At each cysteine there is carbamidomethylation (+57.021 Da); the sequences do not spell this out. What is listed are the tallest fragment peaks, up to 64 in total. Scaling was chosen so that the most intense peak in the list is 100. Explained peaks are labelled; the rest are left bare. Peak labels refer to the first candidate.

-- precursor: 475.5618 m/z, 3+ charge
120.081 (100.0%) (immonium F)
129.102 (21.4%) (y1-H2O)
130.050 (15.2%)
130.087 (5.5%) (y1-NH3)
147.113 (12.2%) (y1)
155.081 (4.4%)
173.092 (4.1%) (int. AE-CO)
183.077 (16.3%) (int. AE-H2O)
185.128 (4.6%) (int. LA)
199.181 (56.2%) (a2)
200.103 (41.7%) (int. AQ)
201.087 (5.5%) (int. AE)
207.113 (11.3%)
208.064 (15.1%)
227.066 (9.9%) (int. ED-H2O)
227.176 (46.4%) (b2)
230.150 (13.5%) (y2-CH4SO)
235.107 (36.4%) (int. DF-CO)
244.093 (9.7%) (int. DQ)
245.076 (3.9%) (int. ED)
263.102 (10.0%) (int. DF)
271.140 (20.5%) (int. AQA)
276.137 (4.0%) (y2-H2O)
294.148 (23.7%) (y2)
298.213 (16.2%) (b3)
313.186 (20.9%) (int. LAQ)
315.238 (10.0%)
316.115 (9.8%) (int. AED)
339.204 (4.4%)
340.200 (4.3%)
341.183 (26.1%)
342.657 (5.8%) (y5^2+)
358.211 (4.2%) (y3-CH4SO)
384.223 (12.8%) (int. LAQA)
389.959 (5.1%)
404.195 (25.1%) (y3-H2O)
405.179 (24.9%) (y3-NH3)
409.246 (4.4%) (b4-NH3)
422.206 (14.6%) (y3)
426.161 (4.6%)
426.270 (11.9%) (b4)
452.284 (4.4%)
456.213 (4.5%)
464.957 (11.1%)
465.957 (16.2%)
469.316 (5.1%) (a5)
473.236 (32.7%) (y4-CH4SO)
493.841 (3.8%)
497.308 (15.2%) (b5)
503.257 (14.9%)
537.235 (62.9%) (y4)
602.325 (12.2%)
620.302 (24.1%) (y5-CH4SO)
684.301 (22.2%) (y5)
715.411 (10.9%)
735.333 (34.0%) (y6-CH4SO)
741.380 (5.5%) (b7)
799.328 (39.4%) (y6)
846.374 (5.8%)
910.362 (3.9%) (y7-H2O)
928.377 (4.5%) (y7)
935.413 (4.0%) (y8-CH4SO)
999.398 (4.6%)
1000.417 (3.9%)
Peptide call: LLAQAEDFDQM(ox)K
Reliability: secure
Mods: oxidation on M11
Monoisotopic mass: 1423.6653 Da
Mass error: -1.2 ppm
Explained intensity: 82%
Cleavages seen: 10 of 11
Protein match: V-type proton ATPase subunit d 2 (ATP6V0D2, Q8N8Y2)
Protein positions: 254-265
Protein's organism: Homo sapiens

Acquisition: This one is from Homo sapiens. Digestion protease: trypsin. The method of fragmentation was HCD.